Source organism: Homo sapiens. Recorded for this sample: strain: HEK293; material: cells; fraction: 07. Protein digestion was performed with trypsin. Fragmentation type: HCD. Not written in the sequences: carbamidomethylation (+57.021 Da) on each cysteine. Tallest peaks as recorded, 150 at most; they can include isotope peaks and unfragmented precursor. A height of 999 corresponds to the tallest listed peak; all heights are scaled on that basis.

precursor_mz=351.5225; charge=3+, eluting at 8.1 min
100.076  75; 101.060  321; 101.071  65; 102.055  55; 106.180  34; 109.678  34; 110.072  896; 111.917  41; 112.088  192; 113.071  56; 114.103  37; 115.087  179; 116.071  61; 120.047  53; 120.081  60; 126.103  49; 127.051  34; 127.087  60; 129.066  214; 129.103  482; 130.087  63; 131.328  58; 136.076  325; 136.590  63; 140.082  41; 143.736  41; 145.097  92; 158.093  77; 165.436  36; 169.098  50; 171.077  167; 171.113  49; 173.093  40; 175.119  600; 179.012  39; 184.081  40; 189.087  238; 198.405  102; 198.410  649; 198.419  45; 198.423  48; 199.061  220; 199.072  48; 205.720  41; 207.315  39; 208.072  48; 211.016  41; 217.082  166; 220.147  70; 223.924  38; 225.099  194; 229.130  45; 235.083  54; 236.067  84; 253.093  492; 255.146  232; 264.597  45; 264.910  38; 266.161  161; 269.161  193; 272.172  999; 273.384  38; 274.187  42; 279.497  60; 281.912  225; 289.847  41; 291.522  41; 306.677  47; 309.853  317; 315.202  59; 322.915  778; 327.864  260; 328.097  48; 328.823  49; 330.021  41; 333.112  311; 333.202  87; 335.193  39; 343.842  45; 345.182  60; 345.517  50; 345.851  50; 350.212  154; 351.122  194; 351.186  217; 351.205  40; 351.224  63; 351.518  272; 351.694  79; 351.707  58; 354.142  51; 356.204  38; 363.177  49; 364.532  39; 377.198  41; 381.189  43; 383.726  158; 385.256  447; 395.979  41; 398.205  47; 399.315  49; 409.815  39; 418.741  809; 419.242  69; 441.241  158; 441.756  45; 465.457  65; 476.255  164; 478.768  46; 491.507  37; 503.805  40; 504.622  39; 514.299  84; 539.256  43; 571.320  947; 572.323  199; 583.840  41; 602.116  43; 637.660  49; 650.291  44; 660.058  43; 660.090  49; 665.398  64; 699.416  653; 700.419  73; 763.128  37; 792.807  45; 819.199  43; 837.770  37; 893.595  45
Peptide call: TDHKGELPR
Probability: 0.99
Modifications: none | Molecular formula: C44H73N15O15 | Precursor mass error: +4.4 ppm | Explained intensity: 45% | Backbone bonds with an ion: 8 of 8 | Protein match: RWD domain-containing protein 4 (RWDD4, Q6NW29) | Protein's organism: Homo sapiens | Order not shown by the fragments: none
Assigned peaks:
mz,ion
102.055,imm. E
110.072,imm. H
112.088,imm. R-NH3
136.590,y2(2+)
158.093,y1-NH3
175.119,y1
189.087,a2
199.072,b2-H2O
217.082,b2
225.099,internal DH-CO
253.093,internal DH
255.146,y2-NH3
266.161,internal HK
272.172,y2
279.497,y7(3+)
354.142,b3
381.189,internal DHK
385.256,y3
418.741,y7(2+)
419.242,y7(2+) iso1
476.255,y8(2+)
514.299,y4
539.256,b5
571.320,y5
572.323,y5 iso1
650.291,b6-H2O
699.416,y6
700.419,y6 iso1